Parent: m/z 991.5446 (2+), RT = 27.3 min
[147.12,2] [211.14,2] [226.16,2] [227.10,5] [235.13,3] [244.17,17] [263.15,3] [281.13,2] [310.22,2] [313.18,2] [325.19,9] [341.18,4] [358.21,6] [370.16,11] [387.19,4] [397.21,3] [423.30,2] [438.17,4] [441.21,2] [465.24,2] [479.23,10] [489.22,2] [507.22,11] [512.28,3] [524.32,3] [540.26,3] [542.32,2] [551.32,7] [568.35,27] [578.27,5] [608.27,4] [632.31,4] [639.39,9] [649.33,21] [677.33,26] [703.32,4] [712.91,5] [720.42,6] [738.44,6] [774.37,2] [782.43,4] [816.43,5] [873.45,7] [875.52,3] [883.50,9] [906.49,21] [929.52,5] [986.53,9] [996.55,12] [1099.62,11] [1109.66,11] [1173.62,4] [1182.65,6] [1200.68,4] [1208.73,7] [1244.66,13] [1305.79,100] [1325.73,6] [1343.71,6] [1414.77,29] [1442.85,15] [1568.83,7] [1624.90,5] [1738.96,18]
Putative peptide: VAPEE[Methyl]HPVLLTE[Methyl]APLNPK 0.55; else VAPEE[Methyl]HPVILTE[Methyl]APLNPK 0.20; else VAPE[Methyl]EHPVLLTE[Methyl]APLNPK 0.10
Peak assignments for the leading candidate:
y1	147.12
y2	244.17
y3	358.21
y5	568.35
y6	639.39
y7	782.43
y8	883.50
y9	996.55
y10	1109.66
y11	1208.73
y12	1305.79
y13	1442.85
y16^2	906.49
b4	397.21
b5	540.26
b6	677.33
b7	774.37
b8	873.45
b9	986.53
b10	1099.62
b11	1200.68
b12	1343.71
b13	1414.77
b15	1624.90
b16	1738.96
y3-NH3	341.18
y5-NH3	551.32
y13-H2O^2	712.91
y14-NH3	1568.83
b11-H2O	1182.65
b12-H2O	1325.73
a5	512.28
a6	649.33
internal PL	211.14
internal PE	227.10
internal E[Methyl]H	281.13
internal PVL	310.22
internal PLN	325.19
internal PEE[Methyl]	370.16
internal PVLL	423.30
internal APEE[Methyl]	441.21
internal PEE[Methyl]H	507.22

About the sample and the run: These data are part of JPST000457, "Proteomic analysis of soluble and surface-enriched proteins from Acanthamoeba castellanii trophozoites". Recorded for this sample: organism: Acanthamoeba castellanii; material: trophozoite cells; method: SDS-PAGE gel bands, nanoESI LC-MS/MS. Cleaved with trypsin.